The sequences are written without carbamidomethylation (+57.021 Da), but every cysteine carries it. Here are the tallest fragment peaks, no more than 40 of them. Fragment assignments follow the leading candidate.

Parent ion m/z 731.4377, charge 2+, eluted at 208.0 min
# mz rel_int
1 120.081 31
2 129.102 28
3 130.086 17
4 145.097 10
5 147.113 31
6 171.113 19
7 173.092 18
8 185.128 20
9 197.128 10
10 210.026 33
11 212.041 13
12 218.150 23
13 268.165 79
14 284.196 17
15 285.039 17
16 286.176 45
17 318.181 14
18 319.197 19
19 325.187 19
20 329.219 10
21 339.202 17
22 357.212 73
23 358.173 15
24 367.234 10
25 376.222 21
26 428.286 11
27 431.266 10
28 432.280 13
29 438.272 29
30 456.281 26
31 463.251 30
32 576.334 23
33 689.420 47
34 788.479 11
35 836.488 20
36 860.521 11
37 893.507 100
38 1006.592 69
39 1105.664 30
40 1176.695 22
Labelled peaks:
  147.11 y1 +K
  218.15 y2 +A
  376.22 y4 +SA
  463.25 y5 +S
  576.33 y6 +L
  689.42 y7 +I
  836.49 y8 +F
  893.51 y9 +G
  1006.59 y10 +L
  1105.66 y11 +V
  1176.70 y12 +A
  173.09 b2 +AT
  286.18 b3 +I
  357.21 b4 +A
  456.28 b5 +V
  129.10 y1-H2O
  130.09 y1-NH3
  268.17 b3-H2O
  339.20 b4-H2O
  438.27 b5-H2O
  145.10 a2
  329.22 a4
  428.29 a5
  171.11 int(AV)
  185.13 int(IA)
  284.20 int(IAV)
  318.18 int(LGF)
  431.27 int(LGFI)
  120.08 Imm-F
Hits:
#1 ATIAVLGFILSSAAK: 99%
Chemical formula: C68H116N16O19; Monoisotopic mass: 1460.8603 Da; Error: +0.4 ppm; From protein: COMM domain containing 4 (COMMD4, H0Z069); Residues: 66-80; Protein's organism: Taeniopygia guttata; Observed mass: 1460.861 Da

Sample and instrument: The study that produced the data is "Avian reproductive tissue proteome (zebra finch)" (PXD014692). Species: Taeniopygia guttata. Sample details: run type: fraction series; extract: RIPA buffer protein extract, SDS-PAGE in-gel tryptic digest. The proteins underwent trypsin digestion. The fragmentation method was HCD, and the measurements were made on Q Exactive.